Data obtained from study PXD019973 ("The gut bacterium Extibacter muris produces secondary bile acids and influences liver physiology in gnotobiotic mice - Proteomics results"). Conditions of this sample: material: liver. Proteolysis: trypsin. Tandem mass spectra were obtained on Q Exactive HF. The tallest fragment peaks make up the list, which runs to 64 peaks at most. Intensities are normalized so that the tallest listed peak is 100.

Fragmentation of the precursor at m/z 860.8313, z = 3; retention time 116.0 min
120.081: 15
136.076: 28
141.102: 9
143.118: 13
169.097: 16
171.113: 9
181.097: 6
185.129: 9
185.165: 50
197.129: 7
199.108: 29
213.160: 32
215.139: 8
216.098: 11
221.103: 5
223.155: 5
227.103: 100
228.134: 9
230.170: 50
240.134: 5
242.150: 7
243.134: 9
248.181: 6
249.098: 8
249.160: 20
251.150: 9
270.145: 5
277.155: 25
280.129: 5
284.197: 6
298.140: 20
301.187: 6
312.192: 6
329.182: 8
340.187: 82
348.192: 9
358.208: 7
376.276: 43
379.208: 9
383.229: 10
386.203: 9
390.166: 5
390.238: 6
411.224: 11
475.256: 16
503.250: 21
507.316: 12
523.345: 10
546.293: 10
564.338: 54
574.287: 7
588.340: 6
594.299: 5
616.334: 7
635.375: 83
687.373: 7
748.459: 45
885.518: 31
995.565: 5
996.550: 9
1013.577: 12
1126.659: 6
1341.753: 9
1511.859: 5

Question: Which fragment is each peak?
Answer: 635.375 (y4), 340.187 (int(PEL)), 564.338 (y3), 230.170 (tag ion), 185.165 (a2), 748.459 (y5), 376.276 (y1), 213.160 (b2), 885.518 (y6), 136.076 (Y immonium), 503.250 (int(PELY)), 298.140 (int(APE)), 1013.577 (y7), 507.316 (y2), 216.098 (int(SGA)), 411.224 (int(APEL)), 348.192 (int(YIA)), 996.550 (y7-17), 379.208 (int(IQH)), 228.134 (int(AVG)), 1341.753 (y11), 329.182 (int(ISGA)), 687.373 (int(PELYIA)), 242.150 (int(GAI)), 616.334 (int(PELYI)), 1126.659 (b11), 390.238 (int(LYI)), 284.197 (b3), 1511.859 (y13), 280.129 (int(APE-18))

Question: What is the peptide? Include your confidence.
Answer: {"IVAPELYIAVGISGAIQHLAGMK[TMT6plex]": 0.99}